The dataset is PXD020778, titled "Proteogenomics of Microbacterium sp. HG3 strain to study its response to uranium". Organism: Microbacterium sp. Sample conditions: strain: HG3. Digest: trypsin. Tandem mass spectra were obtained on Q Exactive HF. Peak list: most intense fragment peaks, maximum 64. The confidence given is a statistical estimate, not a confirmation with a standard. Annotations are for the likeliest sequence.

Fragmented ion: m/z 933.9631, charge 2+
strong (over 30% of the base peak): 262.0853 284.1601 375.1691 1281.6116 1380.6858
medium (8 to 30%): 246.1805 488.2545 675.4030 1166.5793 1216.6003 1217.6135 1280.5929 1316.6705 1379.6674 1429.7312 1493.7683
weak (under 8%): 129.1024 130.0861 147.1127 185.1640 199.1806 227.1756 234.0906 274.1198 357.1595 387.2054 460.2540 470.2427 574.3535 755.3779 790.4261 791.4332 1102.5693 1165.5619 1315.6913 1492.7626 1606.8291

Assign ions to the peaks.
| m/z | ion |
|---|---|
| 147.1127 | y1 |
| 246.1805 | y2 |
| 574.3535 | y6 |
| 675.4030 | y7 |
| 790.4261 | y8 |
| 1165.5619 | y11 |
| 1280.5929 | y12 |
| 1379.6674 | y13 |
| 1492.7626 | y14 |
| 262.0853 | b2 |
| 375.1691 | b3 |
| 488.2545 | b4 |
| 129.1024 | y1-18 |
| 130.0861 | y1-17 |
| 387.2054 | y8-17^2 |
| 1216.6003 | y12-64 |
| 357.1595 | b3-18 |
| 470.2427 | b4-18 |
| 234.0906 | a2 |
| 199.1806 | internal LL-28 |
| 227.1756 | internal LL |
| 274.1198 | internal C(cam)L |

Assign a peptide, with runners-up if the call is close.
TC(cam)LLVDDM(ox)IDTGGTIVK 0.99

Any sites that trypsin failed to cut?
Zero missed sites.

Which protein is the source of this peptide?
Ribose-phosphate diphosphokinase (NMQ05_06000, A0ACD4B9B2, Microbacterium maritypicum), residues 243 to 259.

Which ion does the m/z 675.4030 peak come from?
m/z 675.4030 is assigned as y7, that is, the last 7 residues (TGGTIVK), charge 1+.

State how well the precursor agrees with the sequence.
A theoretical m/z of 933.9630 puts the error at +0.1 ppm.